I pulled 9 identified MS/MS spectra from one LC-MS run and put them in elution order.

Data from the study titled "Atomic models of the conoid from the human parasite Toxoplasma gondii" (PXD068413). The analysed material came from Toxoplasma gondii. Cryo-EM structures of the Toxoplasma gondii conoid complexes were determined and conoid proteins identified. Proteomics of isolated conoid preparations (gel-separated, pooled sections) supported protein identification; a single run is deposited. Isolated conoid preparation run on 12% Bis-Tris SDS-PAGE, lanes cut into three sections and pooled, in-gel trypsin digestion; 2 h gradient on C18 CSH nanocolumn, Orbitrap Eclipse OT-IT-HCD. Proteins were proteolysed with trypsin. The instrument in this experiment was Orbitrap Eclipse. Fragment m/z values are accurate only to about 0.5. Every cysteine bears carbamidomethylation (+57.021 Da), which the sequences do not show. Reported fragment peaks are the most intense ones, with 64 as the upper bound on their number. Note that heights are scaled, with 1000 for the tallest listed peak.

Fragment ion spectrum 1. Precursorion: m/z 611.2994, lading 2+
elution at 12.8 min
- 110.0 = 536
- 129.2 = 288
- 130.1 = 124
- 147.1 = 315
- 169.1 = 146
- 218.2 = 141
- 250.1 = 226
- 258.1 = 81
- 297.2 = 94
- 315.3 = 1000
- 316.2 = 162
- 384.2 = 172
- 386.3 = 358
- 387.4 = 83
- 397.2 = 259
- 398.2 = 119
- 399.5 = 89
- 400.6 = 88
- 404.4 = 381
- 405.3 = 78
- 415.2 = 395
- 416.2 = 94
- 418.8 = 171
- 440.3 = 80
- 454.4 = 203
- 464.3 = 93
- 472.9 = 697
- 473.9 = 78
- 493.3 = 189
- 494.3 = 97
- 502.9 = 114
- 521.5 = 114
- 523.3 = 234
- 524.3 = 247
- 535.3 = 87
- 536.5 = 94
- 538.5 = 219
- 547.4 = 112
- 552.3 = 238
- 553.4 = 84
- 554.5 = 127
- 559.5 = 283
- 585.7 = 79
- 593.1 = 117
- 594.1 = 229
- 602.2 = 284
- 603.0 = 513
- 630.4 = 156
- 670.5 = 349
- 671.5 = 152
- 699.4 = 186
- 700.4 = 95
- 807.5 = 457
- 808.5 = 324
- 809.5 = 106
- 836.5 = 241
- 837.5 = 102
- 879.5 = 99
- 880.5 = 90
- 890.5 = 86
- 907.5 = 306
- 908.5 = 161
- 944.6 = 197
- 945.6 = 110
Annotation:
110.0	immonium H
129.2	y1-H2O
147.1	y1
218.2	y2
250.1	a2
297.2	y3-H2O
315.3	y3
386.3	y4
387.4	y4 iso1
397.2	b3-H2O
404.4	y7++
415.2	b3
416.2	b3 iso1
472.9	y8++
523.3	y5
524.3	a4
535.3	b4-NH3
552.3	b4
553.4	b4 iso1
554.5	y9++
670.5	y6
671.5	y6 iso1
699.4	b5
700.4	b5 iso1
807.5	y7
836.5	b6
837.5	b6 iso1
879.5	a7
890.5	b7-NH3
907.5	b7
908.5	b7 iso1
944.6	y8
945.6	y8 iso1
Interpretation: NYHHFHAPAK
Confidence in the match: 0.99
PTMs: none
Explained intensity: 64%
Precursor neutral mass: 1220.584 Da
Order not fixed by the main ion series: none

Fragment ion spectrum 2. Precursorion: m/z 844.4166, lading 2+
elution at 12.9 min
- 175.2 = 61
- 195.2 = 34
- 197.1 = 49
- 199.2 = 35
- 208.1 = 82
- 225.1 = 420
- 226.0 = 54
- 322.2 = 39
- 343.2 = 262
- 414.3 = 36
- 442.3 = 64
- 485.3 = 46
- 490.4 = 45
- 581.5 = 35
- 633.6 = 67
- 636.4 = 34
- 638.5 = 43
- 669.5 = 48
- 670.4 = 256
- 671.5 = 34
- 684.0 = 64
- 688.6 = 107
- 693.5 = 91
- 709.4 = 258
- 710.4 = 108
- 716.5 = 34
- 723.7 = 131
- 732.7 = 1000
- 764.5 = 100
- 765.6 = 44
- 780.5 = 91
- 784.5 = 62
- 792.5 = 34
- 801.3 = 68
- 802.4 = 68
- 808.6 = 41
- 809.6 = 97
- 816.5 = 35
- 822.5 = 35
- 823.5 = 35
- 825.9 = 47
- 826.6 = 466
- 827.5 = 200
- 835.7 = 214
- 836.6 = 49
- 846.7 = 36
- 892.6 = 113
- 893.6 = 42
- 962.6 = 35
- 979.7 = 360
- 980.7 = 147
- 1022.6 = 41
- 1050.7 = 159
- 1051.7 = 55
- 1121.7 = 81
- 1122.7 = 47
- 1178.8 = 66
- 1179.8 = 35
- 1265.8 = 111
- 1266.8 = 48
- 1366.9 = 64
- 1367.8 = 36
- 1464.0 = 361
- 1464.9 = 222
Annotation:
175.2	y1
197.1	a2
208.1	b2-NH3
225.1	b2
322.2	b3
343.2	y3
442.3	y4
490.4	y11++
633.6	y14++
636.4	y6
638.5	b6
684.0	y15++
693.5	y7
709.4	b7
710.4	b7 iso1
723.7	y16-H2O++
732.7	y16++
764.5	y8
765.6	y8 iso1
801.3	y17++
892.6	y10
893.6	y10 iso1
962.6	y11-NH3
979.7	y11
980.7	y11 iso1
1050.7	y12
1051.7	y12 iso1
1178.8	y13
1179.8	y13 iso1
1265.8	y14
1266.8	y14 iso1
1366.9	y15
1367.8	y15 iso1
1464.0	y16
1464.9	y16 iso1
Interpretation: SHPTSQASGAAGGHVPAR
Confidence in the match: 0.99
PTMs: none
Explained intensity: 67%
Precursor neutral mass: 1686.819 Da
Order not fixed by the main ion series: G9-A10, G13-H14, P16-A17

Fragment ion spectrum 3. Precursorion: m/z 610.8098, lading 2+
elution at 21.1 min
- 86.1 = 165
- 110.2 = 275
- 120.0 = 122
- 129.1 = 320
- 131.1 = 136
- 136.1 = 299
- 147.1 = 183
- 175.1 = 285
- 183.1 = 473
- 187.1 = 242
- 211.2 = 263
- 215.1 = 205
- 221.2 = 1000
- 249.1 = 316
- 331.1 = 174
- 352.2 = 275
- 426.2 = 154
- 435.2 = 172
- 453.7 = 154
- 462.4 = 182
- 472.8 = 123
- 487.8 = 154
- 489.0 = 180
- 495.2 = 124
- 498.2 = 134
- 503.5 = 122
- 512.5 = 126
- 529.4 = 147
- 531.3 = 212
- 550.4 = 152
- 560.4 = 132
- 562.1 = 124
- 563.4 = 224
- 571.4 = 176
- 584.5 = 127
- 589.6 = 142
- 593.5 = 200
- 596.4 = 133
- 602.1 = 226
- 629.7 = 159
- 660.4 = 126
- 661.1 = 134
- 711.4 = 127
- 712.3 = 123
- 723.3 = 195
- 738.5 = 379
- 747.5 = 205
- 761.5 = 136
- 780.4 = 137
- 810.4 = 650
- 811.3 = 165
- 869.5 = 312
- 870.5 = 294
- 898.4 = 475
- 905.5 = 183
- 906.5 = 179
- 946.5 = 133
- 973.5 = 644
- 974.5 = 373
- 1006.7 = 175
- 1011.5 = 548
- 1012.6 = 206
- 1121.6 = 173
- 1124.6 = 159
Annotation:
175.1	y1
187.1	a2
215.1	b2
331.1	y3
531.3	y5
602.1	prec-H2O++
660.4	y6
747.5	y7
905.5	y9
1006.7	y10
1121.6	y11
Interpretation: VDTGTSETVGVR
Confidence in the match: 0.90
PTMs: none
Explained intensity: 15%
Precursor neutral mass: 1219.605 Da
Order not fixed by the main ion series: G4-T5, T8-V9, G10-V11

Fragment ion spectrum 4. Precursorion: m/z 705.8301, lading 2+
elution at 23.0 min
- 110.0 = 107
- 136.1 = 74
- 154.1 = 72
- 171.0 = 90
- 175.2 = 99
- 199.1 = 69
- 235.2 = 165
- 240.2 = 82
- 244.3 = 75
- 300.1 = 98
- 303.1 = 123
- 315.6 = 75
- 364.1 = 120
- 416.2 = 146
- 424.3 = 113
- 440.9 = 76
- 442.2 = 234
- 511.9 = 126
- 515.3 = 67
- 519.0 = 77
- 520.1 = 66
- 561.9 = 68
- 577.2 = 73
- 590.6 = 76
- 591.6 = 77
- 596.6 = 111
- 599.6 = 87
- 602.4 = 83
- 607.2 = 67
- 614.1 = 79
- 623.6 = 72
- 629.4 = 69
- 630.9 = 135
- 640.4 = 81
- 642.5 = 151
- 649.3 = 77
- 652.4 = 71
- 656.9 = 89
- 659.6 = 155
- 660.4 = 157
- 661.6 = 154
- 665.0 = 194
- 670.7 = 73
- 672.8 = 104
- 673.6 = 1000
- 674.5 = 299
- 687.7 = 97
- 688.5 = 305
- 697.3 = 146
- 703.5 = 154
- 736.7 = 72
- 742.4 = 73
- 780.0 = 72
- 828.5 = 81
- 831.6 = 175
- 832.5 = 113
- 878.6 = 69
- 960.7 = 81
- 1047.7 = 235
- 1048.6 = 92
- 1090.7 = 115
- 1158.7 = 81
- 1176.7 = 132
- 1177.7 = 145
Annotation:
175.2	y1
235.2	b2
303.1	y3
364.1	b3
416.2	y4 or y8++
515.3	y5
602.4	y6
703.5	y7
831.6	y8
832.5	y8 iso1
960.7	y9
1047.7	y10
1048.6	y10 iso1
1090.7	b10-H2O
1158.7	y11-H2O
1176.7	y11
Interpretation: SM[+15.9949]ESEQTSVLAGR
Confidence in the match: 0.99
PTMs: oxidation on M2
Explained intensity: 25%
Precursor neutral mass: 1409.646 Da
Order not fixed by the main ion series: S1-M2, V9-L10, A11-G12

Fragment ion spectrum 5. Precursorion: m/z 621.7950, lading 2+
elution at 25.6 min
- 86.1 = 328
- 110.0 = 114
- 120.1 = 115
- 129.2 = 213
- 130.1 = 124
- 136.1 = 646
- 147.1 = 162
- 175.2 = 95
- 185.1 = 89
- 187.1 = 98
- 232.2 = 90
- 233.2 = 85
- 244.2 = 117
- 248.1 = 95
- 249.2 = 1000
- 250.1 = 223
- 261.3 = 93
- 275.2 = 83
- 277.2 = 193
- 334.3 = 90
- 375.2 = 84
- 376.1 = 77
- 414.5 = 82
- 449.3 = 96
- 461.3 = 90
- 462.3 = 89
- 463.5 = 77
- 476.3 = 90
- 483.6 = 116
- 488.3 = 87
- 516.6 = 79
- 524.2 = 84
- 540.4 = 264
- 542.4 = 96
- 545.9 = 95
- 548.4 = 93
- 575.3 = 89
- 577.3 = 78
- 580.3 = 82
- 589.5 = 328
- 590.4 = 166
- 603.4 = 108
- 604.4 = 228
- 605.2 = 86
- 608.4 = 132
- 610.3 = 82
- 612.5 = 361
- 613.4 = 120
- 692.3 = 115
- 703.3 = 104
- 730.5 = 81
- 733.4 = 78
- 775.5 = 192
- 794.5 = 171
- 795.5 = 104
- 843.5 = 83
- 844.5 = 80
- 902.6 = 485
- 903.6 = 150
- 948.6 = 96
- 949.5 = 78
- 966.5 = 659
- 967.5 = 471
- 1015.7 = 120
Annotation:
86.1	immonium L/I
129.2	y1-H2O
147.1	y1
249.2	a2
275.2	y2
277.2	b2
334.3	b3
449.3	b4
461.3	y4
608.4	y5
612.5	prec-H2O++
794.5	y6
795.5	y6 iso1
966.5	y8
967.5	y8 iso1
Interpretation: YIGDWM[+15.9949]DAKK
Confidence in the match: 0.99
PTMs: oxidation on M6
Explained intensity: 39%
Precursor neutral mass: 1241.575 Da
Order not fixed by the main ion series: Y1-I2, D7-A8

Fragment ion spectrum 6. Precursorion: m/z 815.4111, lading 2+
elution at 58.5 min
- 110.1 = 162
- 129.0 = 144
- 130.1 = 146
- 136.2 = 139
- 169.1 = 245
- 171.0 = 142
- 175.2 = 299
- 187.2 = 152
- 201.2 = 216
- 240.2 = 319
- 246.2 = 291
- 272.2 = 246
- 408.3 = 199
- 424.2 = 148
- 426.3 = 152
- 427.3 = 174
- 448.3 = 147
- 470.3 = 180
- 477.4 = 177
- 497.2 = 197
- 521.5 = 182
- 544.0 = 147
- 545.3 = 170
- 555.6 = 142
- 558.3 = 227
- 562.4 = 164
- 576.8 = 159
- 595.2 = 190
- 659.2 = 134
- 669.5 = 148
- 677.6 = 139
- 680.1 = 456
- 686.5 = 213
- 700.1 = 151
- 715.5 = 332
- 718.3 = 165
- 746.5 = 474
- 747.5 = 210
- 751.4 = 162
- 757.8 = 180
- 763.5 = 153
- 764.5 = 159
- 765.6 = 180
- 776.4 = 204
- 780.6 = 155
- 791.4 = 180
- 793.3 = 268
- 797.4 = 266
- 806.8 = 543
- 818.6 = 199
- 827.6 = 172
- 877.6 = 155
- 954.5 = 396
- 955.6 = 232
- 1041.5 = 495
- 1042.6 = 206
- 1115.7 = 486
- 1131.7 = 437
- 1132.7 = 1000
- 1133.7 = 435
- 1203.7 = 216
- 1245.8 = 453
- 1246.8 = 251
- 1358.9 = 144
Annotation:
110.1	immonium H
175.2	y1
201.2	b2
272.2	b3
424.2	b5-H2O
448.3	y3
521.5	y9++
545.3	y4-NH3
562.4	y4
680.1	y12++
715.5	y13++
746.5	y6
747.5	y6 iso1
806.8	prec-H2O++
954.5	y8
1041.5	y9
1042.6	y9 iso1
1245.8	y11
1246.8	y11 iso1
Interpretation: EAALGFSHAALNCLR
Confidence in the match: 0.99
PTMs: only the fixed ones
Explained intensity: 36%
Precursor neutral mass: 1628.808 Da
Order not fixed by the main ion series: E1-A2, G5-F6, H8-A9, A10-L11, C13-L14

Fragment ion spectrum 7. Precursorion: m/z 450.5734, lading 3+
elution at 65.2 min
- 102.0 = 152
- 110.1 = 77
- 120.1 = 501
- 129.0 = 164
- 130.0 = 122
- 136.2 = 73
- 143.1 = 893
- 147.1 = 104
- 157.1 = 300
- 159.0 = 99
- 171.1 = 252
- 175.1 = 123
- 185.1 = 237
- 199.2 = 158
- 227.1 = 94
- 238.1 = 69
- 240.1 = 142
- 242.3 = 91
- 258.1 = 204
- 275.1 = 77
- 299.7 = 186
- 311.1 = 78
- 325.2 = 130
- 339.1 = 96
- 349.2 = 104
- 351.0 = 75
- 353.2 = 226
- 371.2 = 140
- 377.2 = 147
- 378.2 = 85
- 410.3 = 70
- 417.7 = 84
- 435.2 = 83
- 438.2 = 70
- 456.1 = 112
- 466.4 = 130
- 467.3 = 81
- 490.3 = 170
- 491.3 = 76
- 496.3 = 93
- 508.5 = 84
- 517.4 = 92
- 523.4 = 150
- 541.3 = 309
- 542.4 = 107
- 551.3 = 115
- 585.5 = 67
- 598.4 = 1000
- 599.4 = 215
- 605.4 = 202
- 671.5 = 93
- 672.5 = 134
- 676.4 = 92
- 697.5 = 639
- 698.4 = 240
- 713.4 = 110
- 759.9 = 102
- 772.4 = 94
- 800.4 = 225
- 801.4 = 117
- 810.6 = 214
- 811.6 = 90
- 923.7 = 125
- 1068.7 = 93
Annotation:
120.1	immonium F
157.1	a2 or y1-H2O
175.1	y1
185.1	b2
299.7	b7++
377.2	y3
490.3	y4
598.4	b7
599.4	b7 iso1
605.4	y5
1068.7	y10
Interpretation: ALPSASAFDLTTR
Confidence in the match: 0.99
PTMs: none
Explained intensity: 29%
Precursor neutral mass: 1348.698 Da
Order not fixed by the main ion series: A1-L2, S4-A7

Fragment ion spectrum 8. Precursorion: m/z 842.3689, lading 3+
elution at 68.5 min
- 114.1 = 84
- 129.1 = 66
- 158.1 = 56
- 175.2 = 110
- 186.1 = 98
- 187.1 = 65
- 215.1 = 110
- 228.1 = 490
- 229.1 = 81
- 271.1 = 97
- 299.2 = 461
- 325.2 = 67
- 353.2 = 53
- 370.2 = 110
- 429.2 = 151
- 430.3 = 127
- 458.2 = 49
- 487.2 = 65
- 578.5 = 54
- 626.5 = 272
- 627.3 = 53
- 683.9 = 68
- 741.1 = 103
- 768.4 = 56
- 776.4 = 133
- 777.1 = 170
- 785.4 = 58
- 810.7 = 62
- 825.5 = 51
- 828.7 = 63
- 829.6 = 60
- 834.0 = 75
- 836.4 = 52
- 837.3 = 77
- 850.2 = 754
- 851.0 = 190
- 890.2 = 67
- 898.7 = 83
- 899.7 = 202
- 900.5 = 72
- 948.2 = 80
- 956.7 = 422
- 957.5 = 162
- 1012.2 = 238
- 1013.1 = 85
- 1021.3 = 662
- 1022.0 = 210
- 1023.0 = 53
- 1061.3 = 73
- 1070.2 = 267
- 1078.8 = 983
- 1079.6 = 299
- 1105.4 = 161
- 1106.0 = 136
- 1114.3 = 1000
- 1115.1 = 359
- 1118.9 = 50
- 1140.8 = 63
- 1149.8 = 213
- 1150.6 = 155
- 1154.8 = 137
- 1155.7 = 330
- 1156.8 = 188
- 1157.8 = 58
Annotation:
114.1	b1
158.1	y1-NH3
175.2	y1
228.1	b2
271.1	a3
299.2	b3
353.2	b4-NH3
370.2	b4
626.5	y9++
683.9	y10++
741.1	y11++
776.4	y12++
836.4	prec-H2O+++
850.2	y13++
899.7	y14++
956.7	y15++
1012.2	y16-H2O++
1021.3	y16++
1078.8	y17++
1114.3	y18++
1149.8	y19++
Interpretation: [+42.0106]-ANAADENVFANDSSYHWEMRR
Confidence in the match: 0.99
PTMs: acetylation on the N-terminus
Explained intensity: 57%
Precursor neutral mass: 2524.085 Da
Order not fixed by the main ion series: S13-R20

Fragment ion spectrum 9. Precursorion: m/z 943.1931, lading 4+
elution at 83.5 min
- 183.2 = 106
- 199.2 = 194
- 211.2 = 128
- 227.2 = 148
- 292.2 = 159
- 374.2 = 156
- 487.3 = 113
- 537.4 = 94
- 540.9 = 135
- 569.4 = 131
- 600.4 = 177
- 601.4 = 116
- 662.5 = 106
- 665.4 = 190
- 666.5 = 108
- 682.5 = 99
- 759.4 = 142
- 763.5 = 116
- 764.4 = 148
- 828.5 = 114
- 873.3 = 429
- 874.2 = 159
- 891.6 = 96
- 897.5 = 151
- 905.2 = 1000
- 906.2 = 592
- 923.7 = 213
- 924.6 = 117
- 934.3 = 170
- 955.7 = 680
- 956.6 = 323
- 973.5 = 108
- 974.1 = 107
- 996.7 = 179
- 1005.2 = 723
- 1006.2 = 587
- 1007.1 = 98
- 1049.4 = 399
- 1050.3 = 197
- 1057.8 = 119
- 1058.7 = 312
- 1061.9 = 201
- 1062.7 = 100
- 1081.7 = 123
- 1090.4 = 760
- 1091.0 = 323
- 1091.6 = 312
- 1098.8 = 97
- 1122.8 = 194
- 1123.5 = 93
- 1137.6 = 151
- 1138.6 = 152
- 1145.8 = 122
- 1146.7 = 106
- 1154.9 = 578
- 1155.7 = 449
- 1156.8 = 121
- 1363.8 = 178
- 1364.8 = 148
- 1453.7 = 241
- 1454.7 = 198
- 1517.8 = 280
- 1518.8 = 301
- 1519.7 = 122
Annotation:
199.2	a2
227.2	b2
600.4	b5
682.5	b12++
759.4	y12++
763.5	b6
891.6	b7
897.5	y7
905.2	y15++
955.7	y16++
1005.2	y17++
1049.4	b9
1050.3	b9 iso1
1058.7	b20++
1061.9	y18++
1090.4	y19++
1154.9	y20++
1363.8	b12
1364.8	b12 iso1
1517.8	y12
1518.8	y12 iso1
Interpretation: LLPLYYQGTQEGVEGIVTPGHPCYSLSACCM[+15.9949]PR
Confidence in the match: 0.90
PTMs: oxidation on M31
Explained intensity: 47%
Precursor neutral mass: 3768.743 Da
Order not fixed by the main ion series: P3-Y5, G8-T9, Q10-G12, P19-G20, P22-L26, S27-R33